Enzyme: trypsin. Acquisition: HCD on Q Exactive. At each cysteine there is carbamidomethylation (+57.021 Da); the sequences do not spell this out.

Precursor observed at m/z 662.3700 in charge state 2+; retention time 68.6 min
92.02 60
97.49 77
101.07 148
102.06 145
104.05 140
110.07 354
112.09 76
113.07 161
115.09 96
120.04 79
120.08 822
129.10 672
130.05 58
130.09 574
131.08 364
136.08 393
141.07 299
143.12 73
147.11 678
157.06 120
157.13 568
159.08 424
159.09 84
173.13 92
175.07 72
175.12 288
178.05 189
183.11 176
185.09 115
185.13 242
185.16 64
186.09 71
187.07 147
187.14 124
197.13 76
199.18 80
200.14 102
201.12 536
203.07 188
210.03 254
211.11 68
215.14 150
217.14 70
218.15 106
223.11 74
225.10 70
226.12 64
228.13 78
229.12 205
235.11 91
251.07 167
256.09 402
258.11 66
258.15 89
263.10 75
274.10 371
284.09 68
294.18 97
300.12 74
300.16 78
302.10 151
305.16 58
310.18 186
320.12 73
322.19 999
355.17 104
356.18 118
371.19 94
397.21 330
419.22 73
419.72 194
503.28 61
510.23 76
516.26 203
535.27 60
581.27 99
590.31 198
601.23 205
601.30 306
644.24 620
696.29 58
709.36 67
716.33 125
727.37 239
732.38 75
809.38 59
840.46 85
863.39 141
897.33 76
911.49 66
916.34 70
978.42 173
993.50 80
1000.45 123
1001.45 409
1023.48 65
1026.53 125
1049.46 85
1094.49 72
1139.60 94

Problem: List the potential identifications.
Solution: AIIDAIHSGDLAK
Match confidence: 99%

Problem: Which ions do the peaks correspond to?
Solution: 322.19: internal AIH; 147.11: y1+; 129.10: y1-H2O+; 130.09: y1-NH3+; 157.13: a2+; 201.12: y2-NH3+; 110.07: immonium H; 185.13: b2+; 727.37: y7+; 590.31: y6+; 1026.53: y10+; 218.15: y2+; 200.14: y2-H2O+; 1139.60: y11+; 840.46: y8+; 993.50: b10+; 300.16: internal IDA; 709.36: y7-H2O+; 911.49: y9+; 503.28: y5+